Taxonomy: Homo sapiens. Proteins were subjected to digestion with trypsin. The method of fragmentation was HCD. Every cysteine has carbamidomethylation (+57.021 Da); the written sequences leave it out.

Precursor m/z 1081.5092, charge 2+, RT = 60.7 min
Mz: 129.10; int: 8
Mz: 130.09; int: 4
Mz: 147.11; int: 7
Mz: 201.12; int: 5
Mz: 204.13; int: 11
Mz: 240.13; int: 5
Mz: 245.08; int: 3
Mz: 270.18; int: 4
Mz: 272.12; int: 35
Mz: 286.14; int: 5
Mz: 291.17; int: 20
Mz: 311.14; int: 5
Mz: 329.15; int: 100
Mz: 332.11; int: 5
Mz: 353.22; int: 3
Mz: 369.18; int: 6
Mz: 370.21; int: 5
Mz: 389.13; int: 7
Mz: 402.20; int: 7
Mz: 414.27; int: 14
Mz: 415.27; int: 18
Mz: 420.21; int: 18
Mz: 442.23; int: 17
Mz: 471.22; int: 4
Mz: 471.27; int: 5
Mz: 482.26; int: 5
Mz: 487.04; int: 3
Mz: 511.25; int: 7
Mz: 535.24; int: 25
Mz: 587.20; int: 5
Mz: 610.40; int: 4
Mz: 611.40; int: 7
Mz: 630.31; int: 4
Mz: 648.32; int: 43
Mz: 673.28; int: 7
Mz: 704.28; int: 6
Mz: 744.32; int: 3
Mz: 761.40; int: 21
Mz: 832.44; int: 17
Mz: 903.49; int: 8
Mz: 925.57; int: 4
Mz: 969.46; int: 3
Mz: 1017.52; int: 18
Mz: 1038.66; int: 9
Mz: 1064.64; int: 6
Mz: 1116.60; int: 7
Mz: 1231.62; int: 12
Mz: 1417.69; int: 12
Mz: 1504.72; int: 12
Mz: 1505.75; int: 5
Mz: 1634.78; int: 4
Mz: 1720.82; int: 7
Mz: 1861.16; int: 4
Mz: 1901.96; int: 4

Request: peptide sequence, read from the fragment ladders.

Converting the precursor at m/z 1081.5092 (2+) to neutral mass gives 2161.004 Da.

Series: y; read from: C-terminus; start: water plus a proton (19.018):
y1 147.11: +128.09 = K
y2 204.13: +57.02 = G
y3 291.17: +87.04 = S
y4 420.21: +129.04 = E
y5 535.24: +115.03 = D
y6 648.32: +113.08 = L/I
y7 761.40: +113.08 = L/I
y8 832.44: +71.04 = A
y9 903.49: +71.05 = A
y10 1017.52: +114.03 = N
y12 1231.62: +214.10 = perhaps D + V (order unknown)
y? 1417.69: +186.07 = perhaps W, or A + D, or E + G (order unknown)
y? 1504.72: +87.03 = S
The gap from the last y ion to the whole peptide (MH+) is 657.29, which corresponds to a stretch of undetermined residues

From a start of one proton (1.007), the b ions read from the N-terminal end:
b2 272.12: +271.11 = perhaps D + R (order unknown)
b3 329.15: +57.03 = G
b4 442.23: +113.08 = L/I

Between the cleavages of b 442.23 and y 1504.72, by the precursor mass: 216.07 = perhaps D + T, or E + S (order unknown)

Partial sequence: [271.11]GL[216.07]S[186.07][214.10]NAALLDESGK. Leu and Ile weigh the same, so both are written L.

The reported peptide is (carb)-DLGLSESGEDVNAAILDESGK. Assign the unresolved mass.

(carb)-DL accounts for the 271.11 gap (calc. 271.117).
SE accounts for the 216.07 gap (calc. 216.075).
GE accounts for the 186.07 gap (calc. 186.064).
DV accounts for the 214.10 gap (calc. 214.095).
Its calculated mass is 2161.002 Da, and the precursor gives 2161.004.

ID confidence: confident
Fragment assignments: y1 (147.11), y2 (204.13), y3 (291.17), y4 (420.21), y5 (535.24), y6 (648.32), y7 (761.40), y8 (832.44), y9 (903.49), y10 (1017.52), y12 (1231.62), y14 (1417.69), y15 (1504.72), b2 (272.12), b3 (329.15), b4 (442.23), y1-H2O (129.10), y1-NH3 (130.09), y4-H2O (402.20), y6-H2O (630.31), b3-H2O (311.14), b5-H2O (511.25), int LS (201.12), int ED (245.08), int DES (332.11), int NAAI (370.21), int SGED (389.13)